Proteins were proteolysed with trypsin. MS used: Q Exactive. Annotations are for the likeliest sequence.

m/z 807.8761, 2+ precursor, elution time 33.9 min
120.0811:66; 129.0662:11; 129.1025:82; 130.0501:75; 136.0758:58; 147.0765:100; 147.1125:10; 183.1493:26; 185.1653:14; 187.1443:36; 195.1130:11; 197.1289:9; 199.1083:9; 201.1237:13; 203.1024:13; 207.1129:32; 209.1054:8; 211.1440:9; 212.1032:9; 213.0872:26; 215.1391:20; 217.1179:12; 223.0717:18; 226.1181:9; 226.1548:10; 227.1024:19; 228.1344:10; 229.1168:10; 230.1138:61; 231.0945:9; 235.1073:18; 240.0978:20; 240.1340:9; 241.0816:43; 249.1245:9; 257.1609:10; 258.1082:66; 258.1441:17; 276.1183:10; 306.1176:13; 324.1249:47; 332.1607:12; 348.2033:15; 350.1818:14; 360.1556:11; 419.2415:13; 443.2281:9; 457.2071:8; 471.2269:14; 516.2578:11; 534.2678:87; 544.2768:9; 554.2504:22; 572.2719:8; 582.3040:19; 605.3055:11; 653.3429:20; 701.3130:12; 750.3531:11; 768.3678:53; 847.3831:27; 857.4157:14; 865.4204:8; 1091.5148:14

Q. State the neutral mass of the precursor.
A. 1613.738 Da, the result of (m/z minus 1.00728) times 2.

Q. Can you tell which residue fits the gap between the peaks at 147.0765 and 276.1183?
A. That is a gap of 129.0418, so it matches glutamate (E) (residue mass 129.0426).

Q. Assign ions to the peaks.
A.
y1	147.0765
y2	276.1183
y7	847.3831
b2	235.1073
b3	332.1607
b5	582.3040
b6	653.3429
b7	768.3678
b8	865.4204
b10	1091.5148
y1-H2O	129.0662
y1-NH3	130.0501
y2-H2O	258.1082
b7-H2O	750.3531
a2	207.1129
int(PIH)	348.2033
int(APIH)	419.2415
int(PPEF)	471.2269
int(PIHAD)	534.2678
int(PPEFT)	572.2719
int(PPEFTE)	701.3130
Imm-F	120.0811
Imm-Y	136.0758

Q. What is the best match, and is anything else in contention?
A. YAPIHADPPEFTEQ [firm]

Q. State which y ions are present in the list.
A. y1, y2 and y7.

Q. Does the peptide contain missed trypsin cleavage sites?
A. Zero missed sites.

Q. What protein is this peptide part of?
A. ATP synthase subunit beta (AA0117_g4735, A0A177DF81, Alternaria alternata), residues 151 to 164.